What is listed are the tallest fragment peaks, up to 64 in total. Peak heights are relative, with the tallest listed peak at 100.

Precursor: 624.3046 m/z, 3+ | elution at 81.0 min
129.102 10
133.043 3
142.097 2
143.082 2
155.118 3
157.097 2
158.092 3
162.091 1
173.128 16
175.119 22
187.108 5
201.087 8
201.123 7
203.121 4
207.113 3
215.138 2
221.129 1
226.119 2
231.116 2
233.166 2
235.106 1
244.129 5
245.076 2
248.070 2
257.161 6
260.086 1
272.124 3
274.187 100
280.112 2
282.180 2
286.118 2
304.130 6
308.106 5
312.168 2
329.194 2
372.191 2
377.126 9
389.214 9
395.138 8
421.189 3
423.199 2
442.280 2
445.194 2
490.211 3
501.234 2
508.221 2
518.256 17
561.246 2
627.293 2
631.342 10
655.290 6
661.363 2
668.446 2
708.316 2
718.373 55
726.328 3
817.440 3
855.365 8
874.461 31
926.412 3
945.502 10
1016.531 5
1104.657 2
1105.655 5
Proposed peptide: FSC(cam)FLAEAAGVSIEDVR
ID confidence: confident, 98%
Next best: none
Elemental formula: C82H127N21O27S
Cleavages seen: 14 of 16
Residues whose order the peaks leave open: F1-S2, F4-L5
Assigned peaks: 129.102: internal GV-28, 133.043: imm. C(cam), 143.082: internal AA, 157.097: internal GV, 158.092: y1-17, 173.128: internal SI-28, 175.119: y1, 187.108: internal VS, 201.087: internal AE, 201.123: internal SI, 207.113: a2, 226.119: internal GVS-18, 235.106: b2, 244.129: internal GVS, 245.076: internal ED, 248.070: internal SC(cam), 257.161: y2-17, 272.124: internal AEA, 274.187: y2, 280.112: internal C(cam)F-28, 308.106: internal C(cam)F, 372.191: y3-17, 377.126: b3-18, 389.214: y3, 395.138: b3, 421.189: internal C(cam)FL, 445.194: internal SIED, 501.234: y4-17, 508.221: internal SC(cam)FL, 518.256: y4, 627.293: a5, 631.342: y5, 655.290: b5, 708.316: b6-18, 718.373: y6, 726.328: b6, 817.440: y7, 855.365: b7, 874.461: y8, 926.412: b8, 945.502: y9, 1016.531: y10

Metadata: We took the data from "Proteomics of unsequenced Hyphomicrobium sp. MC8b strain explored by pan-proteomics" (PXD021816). The material is from Hyphomicrobium sp. MC8b. Differential label-free shotgun proteomics of the unsequenced dichloromethane-degrading bacterium Hyphomicrobium sp. MC8b grown with dichloromethane or methanol as sole carbon source (five biological replicates each in the study), searched against a pan-proteome database of 13 Hyphomicrobium genomes. The aim was to identify proteins needed for dichloromethane degradation, notably the DcmA dehalogenase. Experimental condition: strain: MC8b; material: cells; medium: mineral minimal medium; time: exponential phase; genome: PRJEB40967. Peptides were generated by digestion with trypsin. The mass spectrometer was Q Exactive HF.